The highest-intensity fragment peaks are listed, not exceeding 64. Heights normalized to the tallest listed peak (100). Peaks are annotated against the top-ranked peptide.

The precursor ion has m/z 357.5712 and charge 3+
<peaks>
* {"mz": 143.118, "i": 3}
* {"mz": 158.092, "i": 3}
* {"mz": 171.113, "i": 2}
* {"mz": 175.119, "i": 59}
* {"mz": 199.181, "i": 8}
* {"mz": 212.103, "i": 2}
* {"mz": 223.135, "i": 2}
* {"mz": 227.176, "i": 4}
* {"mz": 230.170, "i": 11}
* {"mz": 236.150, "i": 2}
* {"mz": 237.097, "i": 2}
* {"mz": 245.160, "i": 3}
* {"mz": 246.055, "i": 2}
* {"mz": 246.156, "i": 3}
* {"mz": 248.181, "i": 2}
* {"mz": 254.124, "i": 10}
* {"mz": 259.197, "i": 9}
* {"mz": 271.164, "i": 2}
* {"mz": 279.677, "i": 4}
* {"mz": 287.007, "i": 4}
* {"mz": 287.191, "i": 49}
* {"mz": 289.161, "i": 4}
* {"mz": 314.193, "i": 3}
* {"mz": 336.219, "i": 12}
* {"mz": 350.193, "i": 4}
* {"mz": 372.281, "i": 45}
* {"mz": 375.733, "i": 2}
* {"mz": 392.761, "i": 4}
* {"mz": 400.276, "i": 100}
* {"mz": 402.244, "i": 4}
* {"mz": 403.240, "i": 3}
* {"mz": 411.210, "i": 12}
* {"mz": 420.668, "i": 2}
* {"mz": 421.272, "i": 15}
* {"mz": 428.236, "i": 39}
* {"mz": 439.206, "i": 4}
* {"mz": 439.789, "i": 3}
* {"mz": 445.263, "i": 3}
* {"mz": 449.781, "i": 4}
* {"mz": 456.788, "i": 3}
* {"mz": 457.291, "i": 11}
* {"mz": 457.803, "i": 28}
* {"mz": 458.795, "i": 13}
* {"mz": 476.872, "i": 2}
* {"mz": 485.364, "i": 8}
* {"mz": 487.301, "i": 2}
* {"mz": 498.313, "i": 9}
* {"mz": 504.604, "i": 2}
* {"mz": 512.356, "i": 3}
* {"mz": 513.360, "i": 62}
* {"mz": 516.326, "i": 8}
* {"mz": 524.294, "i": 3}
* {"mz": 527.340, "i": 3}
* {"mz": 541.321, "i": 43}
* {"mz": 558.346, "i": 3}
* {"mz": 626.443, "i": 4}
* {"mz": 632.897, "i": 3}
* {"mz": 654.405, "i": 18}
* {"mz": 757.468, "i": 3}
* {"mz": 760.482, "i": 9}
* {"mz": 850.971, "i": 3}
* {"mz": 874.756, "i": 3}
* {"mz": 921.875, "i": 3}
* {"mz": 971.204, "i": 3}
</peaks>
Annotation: y1 +R (175.119) | y3 +NR (445.263) | y3(2+) (223.135) | y4 +L (558.346) | y4(2+) (279.677) | y5(2+) +L (336.219) | y6(2+) +L (392.761) | b1 +(+229.16)-G (287.191) | b2 +L (400.276) | b3 +L (513.360) | b4 +L (626.443) | y1-NH3 (158.092) | y2-NH3 (314.193) | y3-NH3 (428.236) | y4-NH3 (541.321) | y4-NH3(2+) (271.164) | y5-NH3 (654.405) | b6-H2O(2+) (439.789) | a1 (259.197) | a2 (372.281) | a3 (485.364) | int(LL-CO) (199.181) | int(LL) (227.176) | cleaved tag (230.170)
Putative peptide: (+229.16)-GLLLNRR (0.90)
Modifications: a TMT 6/10/11-plex tag on the N-terminus
Calculated mass: 1069.6923 Da
Precursor mass error: -0.5 ppm
Share of listed intensity explained: 71%
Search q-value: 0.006
Protein match: Peroxisomal membrane protein PEX14 (PEX14, O75381)
Position in protein: 221-227
Precursor neutral mass: 1069.692 Da
Order taken from the database: N5-R6

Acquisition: Material from Homo sapiens was analysed. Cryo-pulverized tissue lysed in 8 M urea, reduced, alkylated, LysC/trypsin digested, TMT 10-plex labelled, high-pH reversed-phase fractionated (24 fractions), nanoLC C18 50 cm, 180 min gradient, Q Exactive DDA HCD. Sample conditions: material: lung tissue; clinical group: never-smoker lung adenocarcinoma without EGFR or ALK alteration; extract: tryptic peptides, high-pH reversed-phase fraction, global proteome; fraction: 22. Protease used: trypsin. Peptides were fragmented with HCD and the spectra were recorded on Q Exactive.